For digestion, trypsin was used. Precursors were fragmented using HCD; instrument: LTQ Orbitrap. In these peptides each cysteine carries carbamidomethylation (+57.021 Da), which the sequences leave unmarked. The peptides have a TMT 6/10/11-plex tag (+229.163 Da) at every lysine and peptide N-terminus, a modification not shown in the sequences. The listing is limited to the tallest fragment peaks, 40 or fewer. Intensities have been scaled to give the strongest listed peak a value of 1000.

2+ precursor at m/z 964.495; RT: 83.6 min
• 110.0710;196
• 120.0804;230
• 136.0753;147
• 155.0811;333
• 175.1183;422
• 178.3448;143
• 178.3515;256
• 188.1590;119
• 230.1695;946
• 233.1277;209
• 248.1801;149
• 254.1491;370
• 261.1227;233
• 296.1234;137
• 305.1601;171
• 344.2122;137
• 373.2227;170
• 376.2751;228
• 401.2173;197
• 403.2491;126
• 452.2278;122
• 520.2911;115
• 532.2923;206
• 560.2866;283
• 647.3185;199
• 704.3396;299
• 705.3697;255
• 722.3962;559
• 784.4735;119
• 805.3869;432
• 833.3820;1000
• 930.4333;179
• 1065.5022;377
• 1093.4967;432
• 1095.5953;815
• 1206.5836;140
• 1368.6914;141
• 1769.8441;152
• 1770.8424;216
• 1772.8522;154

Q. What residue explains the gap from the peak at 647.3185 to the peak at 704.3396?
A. The gap comes to 57.0211. The residue that fits is glycine (G), residue mass 57.0215.

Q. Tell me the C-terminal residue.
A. Arginine (R)

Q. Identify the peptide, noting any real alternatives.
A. GGSESGEPYIPGVFFR
Confidence in the match: 90%

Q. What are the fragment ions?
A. immonium F at 120.0804, immonium Y at 136.0753, internal PG at 155.0811, y_1 at 175.1183, intact tag at 230.1695, internal PY-CO at 233.1277, internal PGV at 254.1491, internal PY at 261.1227, y_2-NH3 at 305.1601, b_2 at 344.2122, internal PGVF at 401.2173, a_3 at 403.2491, y_3-NH3 at 452.2278, a_4 at 532.2923, b_4 at 560.2866, b_5 at 647.3185, b_6 at 704.3396, y_6-NH3 at 705.3697, y_6 at 722.3962, a_7 at 805.3869, b_7 at 833.3820, b_8 at 930.4333, a_9 at 1065.5022, b_9 at 1093.4967, y_9 at 1095.5953, b_10 at 1206.5836, y_12 at 1368.6914

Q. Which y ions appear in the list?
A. y1, y6, y9 and y12.